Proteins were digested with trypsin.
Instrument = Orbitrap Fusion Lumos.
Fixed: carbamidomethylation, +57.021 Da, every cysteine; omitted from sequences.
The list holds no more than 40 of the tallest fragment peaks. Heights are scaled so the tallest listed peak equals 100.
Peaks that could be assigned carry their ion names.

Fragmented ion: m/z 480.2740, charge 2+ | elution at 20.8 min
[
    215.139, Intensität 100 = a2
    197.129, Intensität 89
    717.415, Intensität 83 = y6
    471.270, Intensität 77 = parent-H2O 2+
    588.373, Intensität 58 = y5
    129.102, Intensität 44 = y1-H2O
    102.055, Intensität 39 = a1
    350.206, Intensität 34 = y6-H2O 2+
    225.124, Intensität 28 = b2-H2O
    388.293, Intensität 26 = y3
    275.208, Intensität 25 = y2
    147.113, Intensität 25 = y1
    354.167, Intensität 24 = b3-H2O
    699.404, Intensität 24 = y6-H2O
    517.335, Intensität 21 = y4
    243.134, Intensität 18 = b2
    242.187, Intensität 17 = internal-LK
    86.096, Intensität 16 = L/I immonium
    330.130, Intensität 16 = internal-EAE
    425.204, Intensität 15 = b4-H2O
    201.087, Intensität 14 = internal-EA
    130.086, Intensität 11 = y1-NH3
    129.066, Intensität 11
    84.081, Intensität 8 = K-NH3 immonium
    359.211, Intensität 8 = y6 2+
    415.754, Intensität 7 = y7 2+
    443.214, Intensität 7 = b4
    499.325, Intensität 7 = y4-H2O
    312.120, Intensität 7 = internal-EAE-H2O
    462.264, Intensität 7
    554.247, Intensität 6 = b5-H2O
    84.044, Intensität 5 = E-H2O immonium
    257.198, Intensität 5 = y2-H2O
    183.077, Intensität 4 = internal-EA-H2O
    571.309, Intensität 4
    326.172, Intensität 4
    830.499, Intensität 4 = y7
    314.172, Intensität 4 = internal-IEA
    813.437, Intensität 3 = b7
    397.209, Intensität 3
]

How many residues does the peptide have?
Its length is 8 residues.

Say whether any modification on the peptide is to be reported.
Negative.

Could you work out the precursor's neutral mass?
First m/z − 1.00728, then × 2: 958.533 Da.

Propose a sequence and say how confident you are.
EIEAELKK
Estimated confidence: almost certain

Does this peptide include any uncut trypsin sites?
1; cleavage was missed after K7.

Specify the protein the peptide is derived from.
FAD:protein FMN transferase (CTM50_11950, A0A2D3NE08), residues 60 to 67 (shared; other genes: 12).

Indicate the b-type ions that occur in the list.
b2, b4 and b7.